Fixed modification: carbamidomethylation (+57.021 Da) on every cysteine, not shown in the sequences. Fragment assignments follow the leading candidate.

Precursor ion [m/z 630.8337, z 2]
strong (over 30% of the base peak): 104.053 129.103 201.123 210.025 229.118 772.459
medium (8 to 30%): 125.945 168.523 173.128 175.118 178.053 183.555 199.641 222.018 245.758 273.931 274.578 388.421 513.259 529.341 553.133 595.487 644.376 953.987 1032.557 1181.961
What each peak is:
104.053  imm M
175.118  y1+
201.123  a2+
229.118  b2+
529.341  y5+
644.376  y6+
772.459  y7+
1032.557  y9+
Putative IDs:
- EVMEKDAALVR (99%)
Chemical formula: C53H93N15O18S; Intensity explained: 42%; Bond coverage: 5 of 10; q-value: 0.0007; From protein: Pentacotripeptide-repeat region of PRORP domain-containing protein (LtaPh_2904451, A0A640KL19); Protein positions: 523-533; Taxon: Leishmania tarentolae; Residues the ladder does not order: E1-V2, M3-E4, A7-V10

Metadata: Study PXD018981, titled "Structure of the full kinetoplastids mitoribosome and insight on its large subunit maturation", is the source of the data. The study's record names Leishmania tarentolae and Trypanosoma cruzi cruzi. Proteins were cut into peptides with trypsin. The spectra were recorded on Q Exactive.